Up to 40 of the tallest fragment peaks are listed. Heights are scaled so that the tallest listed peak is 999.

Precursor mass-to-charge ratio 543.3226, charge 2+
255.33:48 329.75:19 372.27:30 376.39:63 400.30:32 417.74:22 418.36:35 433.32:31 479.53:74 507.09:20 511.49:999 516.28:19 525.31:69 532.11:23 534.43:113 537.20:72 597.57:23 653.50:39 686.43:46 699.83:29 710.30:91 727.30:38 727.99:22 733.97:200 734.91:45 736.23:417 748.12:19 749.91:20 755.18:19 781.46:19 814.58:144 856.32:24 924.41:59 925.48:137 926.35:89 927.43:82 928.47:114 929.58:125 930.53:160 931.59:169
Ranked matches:
1) (+304.21)-AGPGVGAPR (fairly confident)
Formula: C41[13C]7H81N13[15N]2O13
Intensity explained: 16%
Precursor neutral mass: 1084.631 Da
Peak annotations:
255.33 48 y2-NH3
329.75 19 none
372.27 30 none
376.39 63 b1
400.30 32 y4
417.74 22 none
418.36 35 none
433.32 31 b2
479.53 74 none
507.09 20 none
511.49 999 none
516.28 19 none
525.31 69 none
532.11 23 none
534.43 113 p-H2O++
537.20 72 none
597.57 23 none
653.50 39 y7
686.43 46 b5
699.83 29 none
710.30 91 y8
727.30 38 none
727.99 22 none
733.97 200 none
734.91 45 none
736.23 417 none
748.12 19 none
749.91 20 none
755.18 19 none
781.46 19 none
814.58 144 b7
856.32 24 none
924.41 59 none
925.48 137 none
926.35 89 none
927.43 82 none
928.47 114 none
929.58 125 none
930.53 160 none
931.59 169 none

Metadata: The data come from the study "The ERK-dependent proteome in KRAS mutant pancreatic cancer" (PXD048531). The sample is from Homo sapiens. Sample details: material: cultured cells; health: pancreatic ductal adenocarcinoma (KRAS mutant); extract: total peptides (global proteome); multiplexed conditions: SCH772984 1 uM vs vehicle (DMSO), 1 h and 24 h; fraction: 16. Proteins were proteolysed with trypsin. Note that the data were acquired on Orbitrap Fusion Lumos with CID fragmentation. Fragment tolerance: 0.5 m/z.